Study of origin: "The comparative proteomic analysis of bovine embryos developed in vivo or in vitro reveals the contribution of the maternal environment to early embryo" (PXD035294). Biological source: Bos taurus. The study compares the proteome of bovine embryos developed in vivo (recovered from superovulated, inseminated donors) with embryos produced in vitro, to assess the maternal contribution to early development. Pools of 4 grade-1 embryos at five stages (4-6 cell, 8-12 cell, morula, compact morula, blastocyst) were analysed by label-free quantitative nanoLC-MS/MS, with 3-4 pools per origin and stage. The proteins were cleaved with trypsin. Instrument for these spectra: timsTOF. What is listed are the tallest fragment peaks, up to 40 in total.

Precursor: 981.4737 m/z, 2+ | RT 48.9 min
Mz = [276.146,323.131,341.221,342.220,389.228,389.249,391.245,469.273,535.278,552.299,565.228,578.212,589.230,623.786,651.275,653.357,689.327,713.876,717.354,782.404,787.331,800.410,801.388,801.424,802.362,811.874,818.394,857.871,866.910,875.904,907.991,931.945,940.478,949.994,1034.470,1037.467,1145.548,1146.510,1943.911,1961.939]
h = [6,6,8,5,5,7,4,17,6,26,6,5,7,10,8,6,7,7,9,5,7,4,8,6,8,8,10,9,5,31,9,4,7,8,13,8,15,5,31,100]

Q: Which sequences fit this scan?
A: VLQQTM[+15.9949]TSEQTFYLEK, 0.99

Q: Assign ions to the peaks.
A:
y4: 552.299
y6: 800.410
y15²⁺: 931.945
b3: 341.221
b4: 469.273
b6: 717.354
b7: 818.394
b9: 1034.470
y4-NH3: 535.278
y6-H2O: 782.404
y13-H2O²⁺: 802.362
b6-CH4SO: 653.357
b7-NH3: 801.388
prec: 1961.939

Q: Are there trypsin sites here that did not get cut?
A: No.

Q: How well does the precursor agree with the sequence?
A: Against the calculated m/z of 981.4799, the error is -6.3 ppm.